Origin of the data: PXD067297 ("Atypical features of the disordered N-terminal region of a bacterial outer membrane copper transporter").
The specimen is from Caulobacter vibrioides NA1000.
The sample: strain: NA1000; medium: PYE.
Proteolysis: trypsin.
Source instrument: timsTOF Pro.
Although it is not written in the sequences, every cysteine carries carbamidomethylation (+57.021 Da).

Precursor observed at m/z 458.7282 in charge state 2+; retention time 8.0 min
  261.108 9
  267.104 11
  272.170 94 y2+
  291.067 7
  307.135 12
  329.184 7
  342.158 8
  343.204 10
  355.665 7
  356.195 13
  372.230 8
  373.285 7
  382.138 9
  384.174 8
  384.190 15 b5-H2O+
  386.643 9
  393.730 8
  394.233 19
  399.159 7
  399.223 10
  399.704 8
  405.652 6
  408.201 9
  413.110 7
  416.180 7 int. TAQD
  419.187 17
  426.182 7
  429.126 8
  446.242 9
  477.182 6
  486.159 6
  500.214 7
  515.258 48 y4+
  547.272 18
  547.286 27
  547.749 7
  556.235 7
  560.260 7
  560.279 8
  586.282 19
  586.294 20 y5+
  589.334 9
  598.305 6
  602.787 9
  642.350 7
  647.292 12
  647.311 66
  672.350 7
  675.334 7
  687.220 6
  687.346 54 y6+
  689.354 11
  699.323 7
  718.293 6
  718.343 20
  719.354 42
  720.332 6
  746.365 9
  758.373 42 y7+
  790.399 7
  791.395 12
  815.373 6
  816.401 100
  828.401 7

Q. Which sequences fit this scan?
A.
#1 ASATAQDPR [99%]

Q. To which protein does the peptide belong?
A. Thiol-disulfide oxidoreductase (CCNA_02970, A0A0H3CAF4), residues 2 to 10.

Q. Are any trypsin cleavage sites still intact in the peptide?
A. The peptide contains none.

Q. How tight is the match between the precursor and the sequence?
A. The calculated m/z comes out at 458.7278, for an error of +0.9 ppm.

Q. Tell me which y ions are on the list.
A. y2, y4, y5, y6 and y7.